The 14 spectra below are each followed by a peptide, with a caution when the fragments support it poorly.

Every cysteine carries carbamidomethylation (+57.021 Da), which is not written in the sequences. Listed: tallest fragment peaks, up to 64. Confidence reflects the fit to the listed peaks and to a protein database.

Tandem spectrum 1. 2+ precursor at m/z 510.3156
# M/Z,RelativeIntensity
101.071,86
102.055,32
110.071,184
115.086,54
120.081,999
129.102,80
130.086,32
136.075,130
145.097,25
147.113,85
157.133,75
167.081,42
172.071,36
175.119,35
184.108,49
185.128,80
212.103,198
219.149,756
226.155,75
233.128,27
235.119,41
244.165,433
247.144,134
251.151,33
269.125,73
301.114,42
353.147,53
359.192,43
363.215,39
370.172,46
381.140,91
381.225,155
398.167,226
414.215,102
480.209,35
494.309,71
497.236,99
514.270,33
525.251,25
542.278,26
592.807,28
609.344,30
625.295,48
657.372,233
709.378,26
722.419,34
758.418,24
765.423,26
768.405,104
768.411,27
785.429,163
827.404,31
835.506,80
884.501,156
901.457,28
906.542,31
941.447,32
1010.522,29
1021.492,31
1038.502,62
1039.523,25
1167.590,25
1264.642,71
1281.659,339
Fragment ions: 110.071 [imm(H)], 129.102 [y1-H2O], 130.086 [y1-NH3], 147.113 [y1], 157.133 [a2], 185.128 [b2], 359.192 [y3], 722.419 [y6], 835.506 [y7], 906.542 [y8]
Best match: LALLLHPDK (confidence 0.45); or LALLLHDPK (confidence 0.40)
Precursor neutral mass: 1018.617 Da

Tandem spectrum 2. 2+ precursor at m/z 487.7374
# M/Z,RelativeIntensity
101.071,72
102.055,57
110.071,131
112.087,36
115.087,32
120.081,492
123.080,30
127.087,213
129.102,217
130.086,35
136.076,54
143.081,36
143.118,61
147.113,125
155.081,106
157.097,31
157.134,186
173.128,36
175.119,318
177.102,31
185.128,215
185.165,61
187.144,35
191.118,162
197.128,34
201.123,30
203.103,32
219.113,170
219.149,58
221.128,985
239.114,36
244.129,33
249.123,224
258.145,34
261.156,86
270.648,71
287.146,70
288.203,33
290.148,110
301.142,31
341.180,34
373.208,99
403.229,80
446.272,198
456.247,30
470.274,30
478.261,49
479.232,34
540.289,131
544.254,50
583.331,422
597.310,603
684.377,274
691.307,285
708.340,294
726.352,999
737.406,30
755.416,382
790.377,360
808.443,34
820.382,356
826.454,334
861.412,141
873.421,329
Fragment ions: 102.055 [imm(E)], 110.071 [imm(H)], 112.087 [imm(R-NH3)], 120.081 [imm(F)], 175.119 [y1], 221.128 [a2], 249.123 [b2], 270.648 [y4^2], 290.148 [y2], 403.229 [y3], 540.289 [y4], 597.310 [y5], 708.340 [y6-H2O], 726.352 [y6], 873.421 [y7]
Best match: TFEGHLDR (confidence 0.99)
Chemical formula: C42H63N13O14; Share of listed intensity explained: 47%; Backbone bonds with an ion: 7 of 7; Precursor neutral mass: 973.460 Da

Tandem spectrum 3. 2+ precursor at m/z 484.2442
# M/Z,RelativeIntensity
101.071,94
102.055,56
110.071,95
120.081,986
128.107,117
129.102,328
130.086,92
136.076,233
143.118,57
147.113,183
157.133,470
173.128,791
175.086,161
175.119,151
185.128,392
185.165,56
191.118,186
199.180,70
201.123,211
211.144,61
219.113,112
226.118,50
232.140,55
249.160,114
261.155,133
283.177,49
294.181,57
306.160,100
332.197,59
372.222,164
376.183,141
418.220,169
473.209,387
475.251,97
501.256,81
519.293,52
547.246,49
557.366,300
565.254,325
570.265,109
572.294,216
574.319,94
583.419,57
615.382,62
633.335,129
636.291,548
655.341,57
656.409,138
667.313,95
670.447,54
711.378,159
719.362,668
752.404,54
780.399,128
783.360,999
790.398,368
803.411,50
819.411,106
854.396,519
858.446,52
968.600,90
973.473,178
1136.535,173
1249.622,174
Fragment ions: 120.081 [imm(F)], 157.133 [a2], 175.119 [y1], 185.128 [b2], 232.140 [y2], 332.197 [b3], 418.220 [y3], 501.256 [y4-CH4SO], 547.246 [y4-H2O], 565.254 [y4], 572.294 [y5-CH4SO], 636.291 [y5], 719.362 [y6-CH4SO], 783.360 [y6], 790.398 [y7-CH4SO], 854.396 [y7]
Best match: IAFAM[Oxidation]WGR (confidence 0.99)
Chemical formula: C45H66N12O10S; Share of listed intensity explained: 48%; Backbone bonds with an ion: 7 of 7; Precursor neutral mass: 966.474 Da

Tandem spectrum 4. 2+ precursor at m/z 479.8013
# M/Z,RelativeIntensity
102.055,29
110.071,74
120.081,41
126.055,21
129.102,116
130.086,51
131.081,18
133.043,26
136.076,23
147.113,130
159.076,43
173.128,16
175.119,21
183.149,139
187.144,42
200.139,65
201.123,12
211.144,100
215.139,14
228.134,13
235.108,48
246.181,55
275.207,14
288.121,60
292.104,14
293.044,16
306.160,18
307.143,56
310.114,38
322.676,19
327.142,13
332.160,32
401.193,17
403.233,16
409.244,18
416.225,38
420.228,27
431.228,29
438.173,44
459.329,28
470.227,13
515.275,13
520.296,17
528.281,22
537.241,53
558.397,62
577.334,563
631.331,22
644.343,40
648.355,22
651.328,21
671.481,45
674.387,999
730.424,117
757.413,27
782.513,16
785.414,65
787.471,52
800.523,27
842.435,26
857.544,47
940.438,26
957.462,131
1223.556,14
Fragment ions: 102.055 [imm(E)], 129.102 [y1-H2O], 130.086 [y1-NH3], 131.081 [a2], 147.113 [y1], 159.076 [b2], 275.207 [y2], 288.121 [b3], 459.329 [y4], 558.397 [y5], 671.481 [y6], 782.513 [y7-H2O], 800.523 [y7], 857.544 [y8]
Best match: TGEIVALKK (confidence 0.85)
Chemical formula: C43H79N11O13; Share of listed intensity explained: 17%; Backbone bonds with an ion: 7 of 8; Precursor neutral mass: 957.588 Da

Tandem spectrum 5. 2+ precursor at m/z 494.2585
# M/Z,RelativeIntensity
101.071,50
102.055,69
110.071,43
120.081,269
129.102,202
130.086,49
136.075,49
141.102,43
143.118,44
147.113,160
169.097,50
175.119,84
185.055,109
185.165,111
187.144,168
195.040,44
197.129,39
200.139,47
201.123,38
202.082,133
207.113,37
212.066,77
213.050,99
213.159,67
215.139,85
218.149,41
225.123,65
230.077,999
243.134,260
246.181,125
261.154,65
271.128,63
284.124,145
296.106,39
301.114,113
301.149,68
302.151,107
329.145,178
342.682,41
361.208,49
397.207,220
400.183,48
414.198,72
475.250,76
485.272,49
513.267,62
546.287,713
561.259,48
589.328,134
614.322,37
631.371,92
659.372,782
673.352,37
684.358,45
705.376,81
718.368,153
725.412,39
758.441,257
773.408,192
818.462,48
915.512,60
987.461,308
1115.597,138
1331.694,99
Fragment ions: 129.102 [y1-H2O], 130.086 [y1-NH3], 147.113 [y1], 185.165 [int VI-CO], 202.082 [a2], 212.066 [b2-H2O], 213.050 [b2-NH3], 213.159 [int VI], 230.077 [b2], 246.181 [y2], 301.114 [int AND], 301.149 [a3], 329.145 [b3], 361.208 [y3], 400.183 [int ANDV], 414.198 [int IAND], 475.250 [y4], 485.272 [a5], 513.267 [b5], 546.287 [y5], 659.372 [y6], 758.441 [y7]
Best match: DNVIANDVK (confidence 0.99)
Chemical formula: C41H70N12O16; Share of listed intensity explained: 54%; Backbone bonds with an ion: 7 of 8; Precursor neutral mass: 986.502 Da

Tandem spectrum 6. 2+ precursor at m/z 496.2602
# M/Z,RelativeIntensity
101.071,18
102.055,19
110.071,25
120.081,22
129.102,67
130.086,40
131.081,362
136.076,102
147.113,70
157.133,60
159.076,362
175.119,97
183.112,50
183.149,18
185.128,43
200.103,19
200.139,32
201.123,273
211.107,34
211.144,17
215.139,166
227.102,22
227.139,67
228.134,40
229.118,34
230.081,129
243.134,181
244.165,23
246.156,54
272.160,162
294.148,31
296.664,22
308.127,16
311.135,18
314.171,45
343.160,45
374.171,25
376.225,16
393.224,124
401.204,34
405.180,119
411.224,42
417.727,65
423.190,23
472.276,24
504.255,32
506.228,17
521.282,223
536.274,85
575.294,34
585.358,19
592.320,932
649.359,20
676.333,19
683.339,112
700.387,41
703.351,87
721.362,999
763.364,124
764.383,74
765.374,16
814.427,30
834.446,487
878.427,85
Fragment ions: 102.055 [imm(E)], 129.102 [y1-H2O], 130.086 [y1-NH3], 147.113 [y1], 200.139 [a2], 211.107 [b2-NH3], 228.134 [b2], 294.148 [y2], 343.160 [b3], 405.180 [y3-H2O], 423.190 [y3], 472.276 [y4-CH4SO], 536.274 [y4], 585.358 [y5-CH4SO], 649.359 [y5], 700.387 [y6-CH4SO], 764.383 [y6], 814.427 [y7-CH4SO], 878.427 [y7]
Best match: LNDILEM[Oxidation]K (confidence 0.90)
Chemical formula: C42H74N10O15S; Share of listed intensity explained: 13%; Backbone bonds with an ion: 7 of 7; Precursor neutral mass: 990.506 Da

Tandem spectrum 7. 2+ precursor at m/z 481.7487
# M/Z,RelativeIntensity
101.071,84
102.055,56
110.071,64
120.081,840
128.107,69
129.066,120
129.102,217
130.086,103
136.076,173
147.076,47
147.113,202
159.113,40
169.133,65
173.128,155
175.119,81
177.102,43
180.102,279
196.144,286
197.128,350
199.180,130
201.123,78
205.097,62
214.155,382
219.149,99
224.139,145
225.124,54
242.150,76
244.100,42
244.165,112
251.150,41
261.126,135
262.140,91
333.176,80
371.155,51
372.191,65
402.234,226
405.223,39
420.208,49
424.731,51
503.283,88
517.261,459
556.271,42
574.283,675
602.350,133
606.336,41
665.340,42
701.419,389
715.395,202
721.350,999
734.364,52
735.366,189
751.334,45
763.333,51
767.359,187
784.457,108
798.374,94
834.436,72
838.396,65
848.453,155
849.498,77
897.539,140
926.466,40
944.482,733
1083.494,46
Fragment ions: 101.071 [a1], 120.081 [imm(F)], 129.102 [y1-H2O], 130.086 [y1-NH3], 147.113 [y1], 177.102 [int FG-CO], 205.097 [int FG], 214.155 [a2], 224.139 [b2-H2O], 225.124 [b2-NH3], 242.150 [b2], 262.140 [y2], 333.176 [y3], 371.155 [int PSAD], 372.191 [b3-NH3], 420.208 [y4], 517.261 [y5], 556.271 [y6-H2O], 574.283 [y6], 721.350 [y7], 798.374 [b8-H2O], 834.436 [y8]
Best match: QIFGPSADK (confidence 0.99)
Chemical formula: C43H67N11O14; Share of listed intensity explained: 47%; Backbone bonds with an ion: 8 of 8; Precursor neutral mass: 961.483 Da

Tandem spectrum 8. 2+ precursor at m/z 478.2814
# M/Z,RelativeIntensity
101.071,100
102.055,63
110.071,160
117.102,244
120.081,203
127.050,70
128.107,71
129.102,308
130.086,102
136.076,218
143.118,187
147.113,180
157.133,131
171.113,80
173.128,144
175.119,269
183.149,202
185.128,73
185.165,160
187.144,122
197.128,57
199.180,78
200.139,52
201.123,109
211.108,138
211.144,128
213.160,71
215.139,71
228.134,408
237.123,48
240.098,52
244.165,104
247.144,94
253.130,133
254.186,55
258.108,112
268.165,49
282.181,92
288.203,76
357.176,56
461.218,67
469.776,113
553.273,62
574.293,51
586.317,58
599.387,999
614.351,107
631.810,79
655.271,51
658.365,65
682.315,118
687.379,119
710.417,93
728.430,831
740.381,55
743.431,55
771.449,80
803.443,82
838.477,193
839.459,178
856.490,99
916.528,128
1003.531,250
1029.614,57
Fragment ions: 101.071 [imm(Q)], 102.055 [imm(E)], 175.119 [y1], 200.139 [a2], 211.108 [b2-NH3], 228.134 [b2], 288.203 [y2], 357.176 [b3], 599.387 [y5], 710.417 [y6-H2O], 728.430 [y6], 838.477 [y7-H2O], 839.459 [y7-NH3], 856.490 [y7]
Best match: VQEPTLIR (confidence 0.99)
Chemical formula: C42H74N12O13; Share of listed intensity explained: 39%; Backbone bonds with an ion: 5 of 7; Precursor neutral mass: 954.548 Da

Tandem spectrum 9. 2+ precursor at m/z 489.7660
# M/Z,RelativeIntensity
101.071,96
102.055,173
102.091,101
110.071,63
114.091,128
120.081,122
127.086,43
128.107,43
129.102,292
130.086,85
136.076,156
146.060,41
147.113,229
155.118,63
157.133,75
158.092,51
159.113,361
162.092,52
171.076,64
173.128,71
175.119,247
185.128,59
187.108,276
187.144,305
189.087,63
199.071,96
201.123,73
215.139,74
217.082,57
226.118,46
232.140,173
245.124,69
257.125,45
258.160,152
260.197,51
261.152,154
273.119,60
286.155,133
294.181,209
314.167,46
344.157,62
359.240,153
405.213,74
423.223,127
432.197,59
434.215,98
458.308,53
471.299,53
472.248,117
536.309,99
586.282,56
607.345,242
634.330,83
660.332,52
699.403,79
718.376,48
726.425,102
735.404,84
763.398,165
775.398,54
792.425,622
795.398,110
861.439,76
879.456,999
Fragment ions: 101.071 [imm(Q)], 102.055 [imm(E)], 120.081 [imm(F)], 129.102 [y1-H2O], 130.086 [y1-NH3], 147.113 [y1], 157.133 [int AL-CO], 159.113 [a2], 185.128 [int AL], 187.108 [b2], 226.118 [b3-H2O], 257.125 [int GQA], 273.119 [int SGQ], 294.181 [y2], 344.157 [int SGQA], 405.213 [y3-H2O], 423.223 [y3], 536.309 [y4], 607.345 [y5], 718.376 [y6-NH3], 735.404 [y6], 775.398 [y7-NH3], 792.425 [y7], 861.439 [y8-H2O], 879.456 [y8]
Best match: VSGQALEFK (confidence 0.99)
Chemical formula: C44H71N11O14; Share of listed intensity explained: 55%; Backbone bonds with an ion: 8 of 8; Precursor neutral mass: 977.517 Da

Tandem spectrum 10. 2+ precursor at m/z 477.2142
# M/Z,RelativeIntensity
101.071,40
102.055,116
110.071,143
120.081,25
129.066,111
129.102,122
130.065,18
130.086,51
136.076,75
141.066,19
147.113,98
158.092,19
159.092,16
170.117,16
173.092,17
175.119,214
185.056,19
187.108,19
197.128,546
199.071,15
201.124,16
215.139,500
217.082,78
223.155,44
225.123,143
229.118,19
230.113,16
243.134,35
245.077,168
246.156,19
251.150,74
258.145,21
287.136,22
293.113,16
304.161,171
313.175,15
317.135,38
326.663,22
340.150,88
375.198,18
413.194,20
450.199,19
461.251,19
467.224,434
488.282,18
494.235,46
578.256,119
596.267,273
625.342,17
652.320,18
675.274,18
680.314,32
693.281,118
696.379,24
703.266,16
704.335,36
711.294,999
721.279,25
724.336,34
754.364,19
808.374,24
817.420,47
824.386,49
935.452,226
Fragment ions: 102.055 [a1], 136.076 [imm(Y)], 158.092 [y1-NH3], 175.119 [y1], 201.124 [int ID-CO], 215.139 [a2], 217.082 [int DE-CO], 225.123 [b2-H2O], 229.118 [int ID], 243.134 [b2], 245.077 [int DE], 287.136 [y2-NH3], 293.113 [int EY], 304.161 [y2], 340.150 [b3-H2O], 450.199 [y3-NH3], 467.224 [y3], 578.256 [y4-H2O], 596.267 [y4], 693.281 [y5-H2O], 711.294 [y5]
Best match: EIDEYER (confidence 0.99)
Chemical formula: C40H60N10O17; Share of listed intensity explained: 62%; Backbone bonds with an ion: 5 of 6; Precursor neutral mass: 952.414 Da

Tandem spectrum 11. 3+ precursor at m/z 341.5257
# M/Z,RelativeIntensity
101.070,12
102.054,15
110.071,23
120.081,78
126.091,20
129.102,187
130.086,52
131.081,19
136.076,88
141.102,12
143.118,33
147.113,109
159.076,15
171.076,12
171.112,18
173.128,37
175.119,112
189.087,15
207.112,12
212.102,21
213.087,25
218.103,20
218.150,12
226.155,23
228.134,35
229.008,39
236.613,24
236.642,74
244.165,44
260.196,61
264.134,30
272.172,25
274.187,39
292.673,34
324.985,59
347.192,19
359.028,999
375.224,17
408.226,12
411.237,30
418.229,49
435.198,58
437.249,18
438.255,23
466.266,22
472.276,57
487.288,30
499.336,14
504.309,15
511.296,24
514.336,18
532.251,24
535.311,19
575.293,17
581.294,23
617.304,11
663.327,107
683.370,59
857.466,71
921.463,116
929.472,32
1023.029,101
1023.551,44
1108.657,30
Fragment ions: 129.102 [y1-H2O], 130.086 [y1-NH3], 147.113 [y1], 212.102 [b2], 236.642 [y4^2], 260.196 [y2], 375.224 [y3], 437.249 [b4], 472.276 [y4], 683.370 [y6]
Best match: NPKPNPDIK (confidence 0.90)
Chemical formula: C45H75N13O14; Share of listed intensity explained: 19%; Backbone bonds with an ion: 7 of 8; Precursor neutral mass: 1021.555 Da

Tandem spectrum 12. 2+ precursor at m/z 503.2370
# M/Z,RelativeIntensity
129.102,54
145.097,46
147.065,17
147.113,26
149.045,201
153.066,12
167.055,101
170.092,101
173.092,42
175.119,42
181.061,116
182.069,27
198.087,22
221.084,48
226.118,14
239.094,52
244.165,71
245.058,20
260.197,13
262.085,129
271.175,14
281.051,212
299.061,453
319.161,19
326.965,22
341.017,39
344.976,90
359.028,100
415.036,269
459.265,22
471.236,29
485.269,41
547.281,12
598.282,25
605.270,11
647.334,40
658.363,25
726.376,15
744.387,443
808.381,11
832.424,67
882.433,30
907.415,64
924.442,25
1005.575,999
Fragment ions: 129.102 [y1-H2O], 147.113 [y1], 198.087 [b2-CH4SO], 245.058 [b2-NH3], 262.085 [b2], 319.161 [y3], 471.236 [p-CH4SO^2], 647.334 [y7], 726.376 [y8-H2O], 744.387 [y8]
Best match: NM[Oxidation]PGGTLGDK (confidence 0.90)
Chemical formula: C40H68N12O16S; Share of listed intensity explained: 19%; Backbone bonds with an ion: 4 of 9; Precursor neutral mass: 1004.459 Da

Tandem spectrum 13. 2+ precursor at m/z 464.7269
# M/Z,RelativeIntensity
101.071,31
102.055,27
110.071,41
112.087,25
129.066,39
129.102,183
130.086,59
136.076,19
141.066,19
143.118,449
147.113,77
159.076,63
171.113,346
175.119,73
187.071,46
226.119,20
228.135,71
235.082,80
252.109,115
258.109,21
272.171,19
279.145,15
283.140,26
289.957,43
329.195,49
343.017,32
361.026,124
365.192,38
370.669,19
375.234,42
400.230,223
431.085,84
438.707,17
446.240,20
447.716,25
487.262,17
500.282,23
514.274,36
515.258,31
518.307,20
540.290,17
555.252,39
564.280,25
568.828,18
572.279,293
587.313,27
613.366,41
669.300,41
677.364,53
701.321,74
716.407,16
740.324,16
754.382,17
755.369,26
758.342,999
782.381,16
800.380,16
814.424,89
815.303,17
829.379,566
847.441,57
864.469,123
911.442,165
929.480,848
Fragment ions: 101.071 [int AG-CO], 102.055 [imm(E)], 112.087 [imm(R-NH3)], 129.066 [int AG], 143.118 [a2], 159.076 [int GE-CO], 171.113 [b2], 175.119 [y1], 187.071 [int GE], 226.119 [int AGP], 228.135 [b3], 258.109 [int AGE], 272.171 [y2], 329.195 [y3], 370.669 [y8-H2O^2], 400.230 [y4], 515.258 [y5], 555.252 [y6-NH3], 572.279 [y6], 701.321 [y7], 758.342 [y8], 829.379 [y9]
Best match: VAGEGDAGPR (confidence 0.99)
Chemical formula: C37H61N13O15; Share of listed intensity explained: 56%; Backbone bonds with an ion: 9 of 9; Precursor neutral mass: 927.439 Da

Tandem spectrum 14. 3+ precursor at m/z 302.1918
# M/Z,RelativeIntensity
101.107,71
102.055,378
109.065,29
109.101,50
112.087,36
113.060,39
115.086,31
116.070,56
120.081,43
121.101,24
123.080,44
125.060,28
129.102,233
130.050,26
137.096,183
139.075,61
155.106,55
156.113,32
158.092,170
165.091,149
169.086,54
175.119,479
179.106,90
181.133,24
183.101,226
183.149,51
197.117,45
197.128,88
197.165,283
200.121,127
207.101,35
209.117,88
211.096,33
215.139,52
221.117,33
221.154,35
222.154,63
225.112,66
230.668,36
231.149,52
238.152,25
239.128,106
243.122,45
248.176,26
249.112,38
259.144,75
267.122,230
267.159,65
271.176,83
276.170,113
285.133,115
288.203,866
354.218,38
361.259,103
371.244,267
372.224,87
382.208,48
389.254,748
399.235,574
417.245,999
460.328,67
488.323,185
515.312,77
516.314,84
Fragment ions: 101.107 [a1], 102.055 [imm(E)], 112.087 [imm(R-NH3)], 120.081 [imm(F)], 158.092 [y1-NH3], 175.119 [y1], 200.121 [y3-H2O^2], 248.176 [a2], 259.144 [b2-NH3], 271.176 [y2-NH3], 276.170 [b2], 288.203 [y2], 361.259 [a3], 371.244 [b3-H2O], 372.224 [b3-NH3], 389.254 [b3], 399.235 [y3-H2O], 417.245 [y3], 460.328 [a4], 488.323 [b4], 516.314 [y4]
Best match: KFLVELR (confidence 0.95)
Chemical formula: C43H73N11O10; Share of listed intensity explained: 64%; Backbone bonds with an ion: 5 of 6; Precursor neutral mass: 903.554 Da

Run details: Sample organism: Nicotiana benthamiana. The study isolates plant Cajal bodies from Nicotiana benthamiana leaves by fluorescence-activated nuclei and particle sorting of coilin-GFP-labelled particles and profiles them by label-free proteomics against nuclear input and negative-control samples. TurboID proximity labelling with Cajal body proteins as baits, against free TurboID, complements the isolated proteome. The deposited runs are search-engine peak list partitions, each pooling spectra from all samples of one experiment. The proteins were cleaved with trypsin. These are deconvoluted peaks, so an ion of higher charge, the precursor included, can appear at its 1+ m/z.